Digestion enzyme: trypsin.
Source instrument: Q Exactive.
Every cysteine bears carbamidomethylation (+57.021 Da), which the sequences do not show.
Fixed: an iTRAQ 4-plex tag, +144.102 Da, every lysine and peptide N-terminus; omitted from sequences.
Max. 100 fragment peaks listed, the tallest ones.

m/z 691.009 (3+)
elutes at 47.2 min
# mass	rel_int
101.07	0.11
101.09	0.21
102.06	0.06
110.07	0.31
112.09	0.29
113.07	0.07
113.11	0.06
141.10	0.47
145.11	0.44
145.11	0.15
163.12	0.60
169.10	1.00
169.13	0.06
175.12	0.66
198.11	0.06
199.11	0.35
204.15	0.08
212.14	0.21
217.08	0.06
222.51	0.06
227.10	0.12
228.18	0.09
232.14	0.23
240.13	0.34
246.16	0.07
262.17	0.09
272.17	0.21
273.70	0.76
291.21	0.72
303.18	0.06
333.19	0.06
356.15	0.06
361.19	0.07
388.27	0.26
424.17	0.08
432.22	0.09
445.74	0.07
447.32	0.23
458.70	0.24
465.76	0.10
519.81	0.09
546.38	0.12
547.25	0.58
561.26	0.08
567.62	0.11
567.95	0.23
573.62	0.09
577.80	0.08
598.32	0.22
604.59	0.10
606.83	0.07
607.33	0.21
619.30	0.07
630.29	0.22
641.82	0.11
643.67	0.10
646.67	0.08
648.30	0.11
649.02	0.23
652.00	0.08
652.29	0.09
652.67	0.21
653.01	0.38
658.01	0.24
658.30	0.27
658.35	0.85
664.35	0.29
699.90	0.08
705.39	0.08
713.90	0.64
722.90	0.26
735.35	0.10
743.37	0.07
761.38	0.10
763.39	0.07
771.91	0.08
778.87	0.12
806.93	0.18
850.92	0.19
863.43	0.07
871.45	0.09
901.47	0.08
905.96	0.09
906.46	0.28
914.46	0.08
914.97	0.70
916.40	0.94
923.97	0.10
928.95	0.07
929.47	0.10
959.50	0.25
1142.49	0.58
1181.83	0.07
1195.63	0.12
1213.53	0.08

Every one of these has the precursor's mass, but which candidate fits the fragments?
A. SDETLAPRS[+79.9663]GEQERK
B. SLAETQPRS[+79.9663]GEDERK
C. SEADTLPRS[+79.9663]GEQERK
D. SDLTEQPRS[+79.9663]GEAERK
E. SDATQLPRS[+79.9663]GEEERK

C - SEADTLPRS[+79.9663]GEQERK. Matches (b and y ions) = 5 for A, 4 for B, 9 for C, 4 for D and 3 for E.

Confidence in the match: confident
Peak labels: y1 (291.21), y2 (447.32), y6(2+) (445.74), b1 (232.14), b2 (361.19), b3 (432.22), b4 (547.25), b5 (648.30), b6 (761.38), y7-98 (959.50), y9-98(2+) (606.83), y11-98(2+) (713.90), y13-98(2+) (806.93), y14-98(2+) (871.45), b5-18 (630.29), b6-18 (743.37), a1 (204.15), a2 (333.19), prec-98(3+) (658.35), imm. Q (101.07), imm. E (102.06), imm. R-17 (112.09), cleaved tag (145.11)